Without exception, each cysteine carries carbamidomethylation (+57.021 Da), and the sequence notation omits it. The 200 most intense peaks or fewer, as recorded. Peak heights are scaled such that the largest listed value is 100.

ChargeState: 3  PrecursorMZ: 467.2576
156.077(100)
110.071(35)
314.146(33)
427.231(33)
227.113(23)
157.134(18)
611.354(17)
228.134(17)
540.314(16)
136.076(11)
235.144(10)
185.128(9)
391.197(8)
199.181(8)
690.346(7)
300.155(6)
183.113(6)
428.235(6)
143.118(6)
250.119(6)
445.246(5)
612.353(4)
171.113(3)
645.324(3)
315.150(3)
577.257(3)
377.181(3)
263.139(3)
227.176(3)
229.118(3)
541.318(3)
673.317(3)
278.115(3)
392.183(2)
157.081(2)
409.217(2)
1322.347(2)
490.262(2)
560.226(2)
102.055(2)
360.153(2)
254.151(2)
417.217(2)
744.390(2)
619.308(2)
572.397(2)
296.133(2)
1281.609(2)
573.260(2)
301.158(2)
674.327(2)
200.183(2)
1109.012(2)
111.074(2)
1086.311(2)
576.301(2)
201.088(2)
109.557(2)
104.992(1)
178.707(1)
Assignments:
| m/z | ion |
|---|---|
| 156.08 | y1 +H |
| 227.11 | y2 +A |
| 314.15 | y3 +S |
| 427.23 | y4 +I |
| 540.31 | y5 +L |
| 611.35 | y6 +A |
| 228.13 | b2 +LN |
| 391.20 | b3 +Y |
| 490.26 | b4 +V |
| 619.31 | b5 +E |
| 690.35 | b6 +A |
| 296.13 | y3-H2O |
| 409.22 | y4-H2O |
| 673.32 | b6-NH3 |
| 143.12 | internal AV-CO |
| 157.13 | internal AL-CO |
| 171.11 | internal AV |
| 185.13 | internal AL |
| 199.18 | internal LI-CO |
| 201.09 | internal EA |
| 227.18 | internal LI |
| 229.12 | internal VE |
| 235.14 | internal YV-CO |
| 250.12 | internal NY-CO |
| 263.14 | internal YV |
| 278.12 | internal NY |
| 300.16 | internal VEA |
| 377.18 | internal NYV |
| 392.18 | internal YVE |
| 102.06 | Imm-E |
| 110.07 | Imm-H |
| 136.08 | Imm-Y |
| 111.07 | Imm-H isotope |
| 157.08 | y1 isotope |
| 200.18 | internal LI-CO isotope |
| 301.16 | internal VEA isotope |
| 315.15 | y3 isotope |
| 428.24 | y4 isotope |
| 541.32 | y5 isotope |
| 612.35 | y6 isotope |
Peptide: LNYVEAVALISAH
Match confidence: confident, 99%
Modified residues: none
Mass error: +0.2 ppm
Cleavages seen: 11 of 12
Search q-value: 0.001
Source protein: Urease subunit alpha (ureA, P14916)
Position in protein: 30-42
Species: Helicobacter pylori
Peptide ends: one end was not made by the enzyme
Residues the ladder does not order: L1-N2

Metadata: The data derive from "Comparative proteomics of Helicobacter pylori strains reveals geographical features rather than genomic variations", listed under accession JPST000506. The sample: organism: Helicobacter pylori. The proteins were cleaved with trypsin.